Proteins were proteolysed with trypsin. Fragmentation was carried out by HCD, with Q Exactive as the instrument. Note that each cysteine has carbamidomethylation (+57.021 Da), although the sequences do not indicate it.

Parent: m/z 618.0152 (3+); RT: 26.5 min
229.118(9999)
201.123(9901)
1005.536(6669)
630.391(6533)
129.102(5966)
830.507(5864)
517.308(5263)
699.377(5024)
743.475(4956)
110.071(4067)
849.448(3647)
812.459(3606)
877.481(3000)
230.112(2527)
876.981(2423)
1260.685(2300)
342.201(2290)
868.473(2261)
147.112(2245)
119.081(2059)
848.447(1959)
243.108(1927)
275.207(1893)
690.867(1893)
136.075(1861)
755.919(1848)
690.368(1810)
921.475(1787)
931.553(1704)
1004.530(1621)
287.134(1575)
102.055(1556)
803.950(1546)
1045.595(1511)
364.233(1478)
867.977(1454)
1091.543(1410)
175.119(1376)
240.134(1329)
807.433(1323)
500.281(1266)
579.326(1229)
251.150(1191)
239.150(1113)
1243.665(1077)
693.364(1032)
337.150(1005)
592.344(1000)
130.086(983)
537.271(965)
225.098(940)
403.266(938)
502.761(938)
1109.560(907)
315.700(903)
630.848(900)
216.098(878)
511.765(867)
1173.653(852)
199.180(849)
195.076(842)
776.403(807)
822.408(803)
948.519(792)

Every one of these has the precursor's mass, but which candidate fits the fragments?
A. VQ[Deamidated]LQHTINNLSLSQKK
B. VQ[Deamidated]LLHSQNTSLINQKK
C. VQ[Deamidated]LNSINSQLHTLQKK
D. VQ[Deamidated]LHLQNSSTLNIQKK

B
Matched b and y ions by option: 8 for A, 24 for B, 8 for C and 18 for D.

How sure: 99%
Fragment matches:
- immonium H, 110.07
- y1-H2O, 129.10
- y1-NH3, 130.09
- y1, 147.11
- a2, 201.12
- int. SQ, 216.10
- int. HS, 225.10
- b2, 229.12
- int. QN, 243.11
- int. LH, 251.15
- y2, 275.21
- y5 2+, 315.70
- b3, 342.20
- int. LLH, 364.23
- y3, 403.27
- y4-NH3, 500.28
- b9-H2O 2+, 502.76
- b9 2+, 511.77
- y4, 517.31
- b5, 592.34
- y5, 630.39
- y11 2+, 630.85
- y12-H2O 2+, 690.37
- y12-NH3 2+, 690.87
- y12 2+, 699.38
- y6, 743.48
- y13 2+, 755.92
- y14-NH3 2+, 803.95
- b7, 807.43
- y14 2+, 812.46
- y7, 830.51
- y15-H2O 2+, 867.98
- y15-NH3 2+, 868.47
- y15 2+, 876.98
- y15 2+ 13C, 877.48
- b8, 921.48
- y8, 931.55
- y9, 1045.60
- b10-H2O, 1091.54
- b10, 1109.56
- y10, 1173.65
- y11-NH3, 1243.67
- y11, 1260.69